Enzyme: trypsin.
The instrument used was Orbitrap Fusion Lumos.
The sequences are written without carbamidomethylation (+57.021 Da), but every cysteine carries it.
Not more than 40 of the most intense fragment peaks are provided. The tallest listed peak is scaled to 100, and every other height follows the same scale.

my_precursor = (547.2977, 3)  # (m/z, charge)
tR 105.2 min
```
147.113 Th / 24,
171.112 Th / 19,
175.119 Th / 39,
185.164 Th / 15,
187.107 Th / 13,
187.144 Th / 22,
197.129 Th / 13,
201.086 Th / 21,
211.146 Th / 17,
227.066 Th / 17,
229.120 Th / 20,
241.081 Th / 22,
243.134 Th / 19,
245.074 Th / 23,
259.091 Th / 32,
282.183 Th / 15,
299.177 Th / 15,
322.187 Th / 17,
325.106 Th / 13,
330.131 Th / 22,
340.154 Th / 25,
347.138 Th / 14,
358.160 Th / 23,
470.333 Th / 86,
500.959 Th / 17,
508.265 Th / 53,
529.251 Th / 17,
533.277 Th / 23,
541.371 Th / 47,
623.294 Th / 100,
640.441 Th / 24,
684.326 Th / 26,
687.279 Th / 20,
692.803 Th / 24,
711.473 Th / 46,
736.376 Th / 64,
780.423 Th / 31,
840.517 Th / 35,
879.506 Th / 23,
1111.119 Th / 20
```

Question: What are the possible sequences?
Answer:
  EEVEEALEAVAPLIK 99%

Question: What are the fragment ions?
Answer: {"147.113": "y1", "187.144": "y3^2+", "241.081": "b2-18", "259.091": "b2", "282.183": "internal-APL", "330.131": "internal-EEA", "340.154": "b3-18", "358.160": "b3", "470.333": "y4", "541.371": "y5", "640.441": "y6", "687.279": "b6", "711.473": "y7", "840.517": "y8"}

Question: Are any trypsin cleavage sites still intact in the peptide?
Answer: No missed cleavages.

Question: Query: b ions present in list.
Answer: b2, b3 and b6.

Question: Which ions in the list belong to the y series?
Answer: y1, y3, y4, y5, y6, y7 and y8.